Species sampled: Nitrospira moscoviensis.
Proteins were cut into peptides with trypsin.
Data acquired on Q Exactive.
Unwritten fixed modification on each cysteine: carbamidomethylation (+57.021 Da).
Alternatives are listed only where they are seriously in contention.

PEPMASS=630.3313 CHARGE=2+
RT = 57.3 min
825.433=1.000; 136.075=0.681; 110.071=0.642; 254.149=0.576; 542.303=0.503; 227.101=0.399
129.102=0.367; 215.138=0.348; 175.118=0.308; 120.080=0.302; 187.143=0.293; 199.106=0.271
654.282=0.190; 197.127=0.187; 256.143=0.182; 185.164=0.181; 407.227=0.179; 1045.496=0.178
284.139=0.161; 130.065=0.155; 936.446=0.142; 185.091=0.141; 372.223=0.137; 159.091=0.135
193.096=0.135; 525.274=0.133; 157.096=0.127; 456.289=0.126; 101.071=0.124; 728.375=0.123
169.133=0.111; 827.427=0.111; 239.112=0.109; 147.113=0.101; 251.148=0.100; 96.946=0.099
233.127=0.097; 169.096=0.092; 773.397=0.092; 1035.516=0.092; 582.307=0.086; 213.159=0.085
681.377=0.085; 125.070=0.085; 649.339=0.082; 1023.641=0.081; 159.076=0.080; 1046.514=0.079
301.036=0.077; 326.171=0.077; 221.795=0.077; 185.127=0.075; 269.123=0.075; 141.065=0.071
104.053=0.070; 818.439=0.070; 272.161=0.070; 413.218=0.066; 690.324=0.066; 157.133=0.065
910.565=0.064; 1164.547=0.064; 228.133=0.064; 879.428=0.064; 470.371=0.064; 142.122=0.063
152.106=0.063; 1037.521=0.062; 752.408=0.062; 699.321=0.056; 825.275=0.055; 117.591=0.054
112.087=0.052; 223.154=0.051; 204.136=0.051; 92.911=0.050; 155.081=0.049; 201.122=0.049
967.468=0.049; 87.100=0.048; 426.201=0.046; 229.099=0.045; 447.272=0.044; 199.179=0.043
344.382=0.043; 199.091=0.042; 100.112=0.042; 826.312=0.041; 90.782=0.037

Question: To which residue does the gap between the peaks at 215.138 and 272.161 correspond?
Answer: The gap comes to 57.023. The residue that fits is glycine (G), residue mass 57.021.

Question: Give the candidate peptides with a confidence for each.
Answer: LTGYPWPGNVR
Certainty: 0.90
Not ruled out: none

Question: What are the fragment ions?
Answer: immonium R-17 = 112.087; immonium Y = 136.075; immonium W = 159.091; y1 = 175.118; a2 = 187.143; b2-18 = 197.127; b2 = 215.138; b3-18 = 254.149; int PGN = 269.123; b3 = 272.161; y7(2+) = 413.218; y5-17 = 525.274; y5 = 542.303; y6 = 728.375; y7 = 825.433

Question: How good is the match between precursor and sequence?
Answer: The calculated value is m/z 630.3302, and the resulting error is +1.7 ppm.